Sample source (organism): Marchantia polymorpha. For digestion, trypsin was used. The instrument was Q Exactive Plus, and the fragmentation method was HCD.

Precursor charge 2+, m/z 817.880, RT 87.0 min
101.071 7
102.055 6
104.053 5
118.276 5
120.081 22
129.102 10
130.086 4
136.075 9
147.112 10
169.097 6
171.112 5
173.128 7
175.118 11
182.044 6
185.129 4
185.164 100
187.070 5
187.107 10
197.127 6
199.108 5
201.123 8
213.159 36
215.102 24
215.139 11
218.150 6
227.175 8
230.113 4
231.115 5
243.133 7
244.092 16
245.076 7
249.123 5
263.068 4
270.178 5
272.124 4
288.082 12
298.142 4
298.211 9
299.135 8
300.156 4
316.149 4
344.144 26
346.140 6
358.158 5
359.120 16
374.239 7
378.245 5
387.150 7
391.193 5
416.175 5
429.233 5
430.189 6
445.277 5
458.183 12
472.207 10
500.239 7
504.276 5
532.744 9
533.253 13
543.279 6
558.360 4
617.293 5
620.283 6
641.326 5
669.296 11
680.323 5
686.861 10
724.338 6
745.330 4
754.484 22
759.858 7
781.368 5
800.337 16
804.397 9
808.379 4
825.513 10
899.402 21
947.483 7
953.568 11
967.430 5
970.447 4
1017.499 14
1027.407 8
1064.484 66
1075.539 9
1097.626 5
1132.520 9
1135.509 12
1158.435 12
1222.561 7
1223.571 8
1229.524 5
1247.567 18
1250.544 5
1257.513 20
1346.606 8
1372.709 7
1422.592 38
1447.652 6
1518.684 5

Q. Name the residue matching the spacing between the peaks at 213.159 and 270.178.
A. Delta = 57.019; match: glycine (G) (residue mass 57.021).

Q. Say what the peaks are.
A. 533.253 = y4, 680.323 = y5 +F, 781.368 = y6 +T, 967.430 = y8 +GE, 1064.484 = y9 +P, 532.744 = y9++, 1135.509 = y10 +A, 1250.544 = y11 +D, 1422.592 = y13 +GD, 213.159 = b2 +IV, 270.178 = b3 +G, 500.239 = b5 +DD, 620.283 = b12++, 185.164 = a2, 272.124 = VGD internal, 288.082 = GDD internal, 359.120 = GDDA internal, 387.150 = VGDD internal, 416.175 = FHM internal, 669.296 = PGETFH internal, 102.055 = immonium E, 104.053 = immonium M, 120.081 = immonium F

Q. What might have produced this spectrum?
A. IVGDDAPGETFHMVF (confident, 99%)

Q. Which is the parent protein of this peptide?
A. Ferredoxin--NADP reductase, chloroplastic (AXG93_3612s1120, A0A176WBD1), residues 107 to 121.